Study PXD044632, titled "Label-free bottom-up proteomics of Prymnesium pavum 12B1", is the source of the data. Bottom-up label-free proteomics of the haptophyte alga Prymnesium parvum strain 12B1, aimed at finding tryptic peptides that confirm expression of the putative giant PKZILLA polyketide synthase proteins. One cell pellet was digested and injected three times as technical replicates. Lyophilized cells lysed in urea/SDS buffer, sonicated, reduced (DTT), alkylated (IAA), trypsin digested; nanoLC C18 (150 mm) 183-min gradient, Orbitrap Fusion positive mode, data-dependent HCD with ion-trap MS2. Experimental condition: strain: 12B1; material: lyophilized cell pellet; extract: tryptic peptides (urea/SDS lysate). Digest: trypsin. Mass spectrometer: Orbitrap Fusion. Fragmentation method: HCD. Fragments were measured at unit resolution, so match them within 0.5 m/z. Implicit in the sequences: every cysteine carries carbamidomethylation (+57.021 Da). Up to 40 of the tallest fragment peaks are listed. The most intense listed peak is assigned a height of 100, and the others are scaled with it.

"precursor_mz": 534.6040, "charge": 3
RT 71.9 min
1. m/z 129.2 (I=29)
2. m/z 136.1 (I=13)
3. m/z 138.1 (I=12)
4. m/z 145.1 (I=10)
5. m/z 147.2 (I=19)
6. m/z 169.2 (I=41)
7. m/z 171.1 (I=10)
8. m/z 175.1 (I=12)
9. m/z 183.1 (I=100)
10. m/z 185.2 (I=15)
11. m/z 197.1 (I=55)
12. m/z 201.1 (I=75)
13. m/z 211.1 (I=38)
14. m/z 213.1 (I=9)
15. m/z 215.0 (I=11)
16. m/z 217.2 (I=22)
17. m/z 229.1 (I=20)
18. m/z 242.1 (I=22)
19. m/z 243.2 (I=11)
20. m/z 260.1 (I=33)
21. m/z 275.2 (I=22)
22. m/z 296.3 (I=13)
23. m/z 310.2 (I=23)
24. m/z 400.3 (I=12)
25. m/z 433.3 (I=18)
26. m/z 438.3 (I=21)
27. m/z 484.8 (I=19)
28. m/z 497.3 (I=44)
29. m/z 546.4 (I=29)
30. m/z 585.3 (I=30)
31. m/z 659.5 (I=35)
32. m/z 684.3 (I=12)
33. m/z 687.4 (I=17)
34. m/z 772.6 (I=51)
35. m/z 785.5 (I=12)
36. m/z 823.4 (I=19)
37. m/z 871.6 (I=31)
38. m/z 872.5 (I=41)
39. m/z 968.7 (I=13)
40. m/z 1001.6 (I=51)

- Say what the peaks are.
  147.2 (y1), 275.2 (y2), 138.1 (y2++), 438.3 (y3), 585.3 (y4), 684.3 (y5), 785.5 (y6), 872.5 (y7), 1001.6 (y8), 687.4 (y12++), 229.1 (b2), 129.2 (y1-H2O), 211.1 (b2-H2O), 400.3 (b8-H2O++), 201.1 (a2), 136.1 (imm(Y))

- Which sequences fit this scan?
  - EVGSDIESTVFYKK, secure

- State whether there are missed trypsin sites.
  1 found, after K13.